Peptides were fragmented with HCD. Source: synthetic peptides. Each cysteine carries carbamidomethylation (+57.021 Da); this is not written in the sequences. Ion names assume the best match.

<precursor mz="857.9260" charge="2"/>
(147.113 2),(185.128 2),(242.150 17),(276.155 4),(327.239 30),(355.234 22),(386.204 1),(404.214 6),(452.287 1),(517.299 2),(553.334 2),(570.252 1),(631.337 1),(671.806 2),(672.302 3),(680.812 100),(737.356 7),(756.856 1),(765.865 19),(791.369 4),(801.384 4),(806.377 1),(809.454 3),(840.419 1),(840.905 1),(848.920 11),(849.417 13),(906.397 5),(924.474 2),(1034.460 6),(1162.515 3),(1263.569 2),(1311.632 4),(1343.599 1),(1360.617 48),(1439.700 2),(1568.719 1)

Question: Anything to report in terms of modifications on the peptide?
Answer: No reportable modification.

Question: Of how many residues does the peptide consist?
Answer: Length: 15 residues.

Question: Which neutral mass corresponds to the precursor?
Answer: 1713.837 Da [(m/z − 1.00728) × 2].

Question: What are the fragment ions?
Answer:
* 147.113 = y1
* 276.155 = y2
* 404.214 = y3
* 517.299 = y4
* 631.337 = y5
* 791.369 = y6
* 906.397 = y7
* 1034.460 = y8
* 1162.515 = y9
* 1263.569 = y10
* 1360.617 = y11
* 680.812 = y11^2
* 737.356 = y12^2
* 765.865 = y13^2
* 801.384 = y14^2
* 185.128 = b2
* 242.150 = b3
* 355.234 = b4
* 452.287 = b5
* 553.334 = b6
* 809.454 = b8
* 924.474 = b9
* 1311.632 = b12
* 1439.700 = b13
* 386.204 = y3-H2O
* 1343.599 = y11-NH3
* 671.806 = y11-H2O^2
* 672.302 = y11-NH3^2
* 756.856 = y13-H2O^2
* 327.239 = a4
* 848.920 = precursor-H2O^2
* 849.417 = precursor-NH3^2
* 570.252 = int PTQQD

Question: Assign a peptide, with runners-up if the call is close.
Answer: {"LAGLPTQQDCNIQEK": "99%"}

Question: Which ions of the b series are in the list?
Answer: b2, b3, b4, b5, b6, b8, b9, b12 and b13.

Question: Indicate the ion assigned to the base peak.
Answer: The ion at m/z 680.812 is y11^2, corresponding to the last 11 residues (PTQQDCNIQEK), charge 2+.